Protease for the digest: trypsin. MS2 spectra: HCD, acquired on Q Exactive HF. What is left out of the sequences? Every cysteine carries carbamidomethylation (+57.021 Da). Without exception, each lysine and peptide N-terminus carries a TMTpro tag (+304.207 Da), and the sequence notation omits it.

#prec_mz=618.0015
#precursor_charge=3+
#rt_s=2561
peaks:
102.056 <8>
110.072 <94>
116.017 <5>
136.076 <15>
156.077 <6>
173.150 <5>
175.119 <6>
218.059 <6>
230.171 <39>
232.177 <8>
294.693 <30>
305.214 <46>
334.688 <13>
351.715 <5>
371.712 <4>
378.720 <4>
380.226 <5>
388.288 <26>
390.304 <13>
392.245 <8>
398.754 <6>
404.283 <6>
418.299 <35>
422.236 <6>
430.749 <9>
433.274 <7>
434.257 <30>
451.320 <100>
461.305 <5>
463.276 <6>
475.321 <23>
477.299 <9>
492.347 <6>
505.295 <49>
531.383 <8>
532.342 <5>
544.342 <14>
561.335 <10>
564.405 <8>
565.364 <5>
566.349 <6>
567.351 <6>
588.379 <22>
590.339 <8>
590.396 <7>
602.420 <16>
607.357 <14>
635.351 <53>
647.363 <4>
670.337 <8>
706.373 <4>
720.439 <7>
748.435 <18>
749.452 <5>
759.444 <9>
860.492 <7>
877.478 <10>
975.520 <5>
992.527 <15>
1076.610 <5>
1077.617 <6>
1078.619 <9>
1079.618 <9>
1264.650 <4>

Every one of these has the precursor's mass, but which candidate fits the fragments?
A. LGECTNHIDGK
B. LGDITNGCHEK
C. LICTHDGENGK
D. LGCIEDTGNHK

LGCIEDTGNHK, option D. The b and y ion matches total 3 for A, 4 for B, 3 for C and 14 for D.

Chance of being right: 0.99
Peak annotations: y1 = 451.320 | immonium H = 110.072 | b3 = 635.351 | whole tag = 305.214 | b1 = 418.299 | y2++ = 294.693 | b2 = 475.321 | y2 = 588.379 | b4 = 748.435 | a3 = 607.357 | a1 = 390.304 | b5 = 877.478 | y5++ = 430.749 | y4 = 759.444 | immonium E = 102.056 | y5 = 860.492 | a4 = 720.439 | y5-NH3++ = 422.236 | internal-GC = 218.059 | y3++ = 351.715 | y6 = 975.520 | y4++ = 380.226 | y4-NH3++ = 371.712